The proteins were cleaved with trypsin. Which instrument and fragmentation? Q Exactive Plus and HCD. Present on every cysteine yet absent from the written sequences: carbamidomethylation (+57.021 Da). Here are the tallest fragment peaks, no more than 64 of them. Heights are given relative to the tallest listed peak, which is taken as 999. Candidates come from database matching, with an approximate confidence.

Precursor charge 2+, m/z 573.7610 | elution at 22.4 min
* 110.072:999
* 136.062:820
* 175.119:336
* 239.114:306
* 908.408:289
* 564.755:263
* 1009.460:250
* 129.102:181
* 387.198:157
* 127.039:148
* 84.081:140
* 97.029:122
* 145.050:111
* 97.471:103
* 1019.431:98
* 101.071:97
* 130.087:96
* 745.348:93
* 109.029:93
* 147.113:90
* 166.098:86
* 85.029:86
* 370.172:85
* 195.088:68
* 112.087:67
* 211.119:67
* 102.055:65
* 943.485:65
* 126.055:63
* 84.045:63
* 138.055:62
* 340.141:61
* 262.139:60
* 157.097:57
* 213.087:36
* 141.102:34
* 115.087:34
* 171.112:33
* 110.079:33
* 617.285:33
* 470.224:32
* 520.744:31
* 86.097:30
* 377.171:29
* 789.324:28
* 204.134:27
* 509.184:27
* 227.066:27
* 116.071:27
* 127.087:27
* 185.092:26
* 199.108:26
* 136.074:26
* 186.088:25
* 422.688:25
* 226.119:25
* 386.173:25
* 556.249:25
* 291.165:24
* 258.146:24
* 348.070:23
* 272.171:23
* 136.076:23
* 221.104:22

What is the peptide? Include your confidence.
HTYQTEPDR
P(correct): 99%

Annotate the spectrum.
E-H2O immonium 84.05, Q immonium 101.07, E immonium 102.06, H immonium 110.07, R-NH3 immonium 112.09, Y immonium 136.08, y1 175.12, int(PD-CO) 185.09, a2 211.12, int(PD) 213.09, b2-H2O 221.10, b2 239.11, y3-NH3 370.17, y3 387.20, precursor-H2O^2 564.76, y5 617.29, y6 745.35, y7 908.41, y8 1009.46

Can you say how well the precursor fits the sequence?
The expected m/z is 573.7624, making the error -2.4 ppm.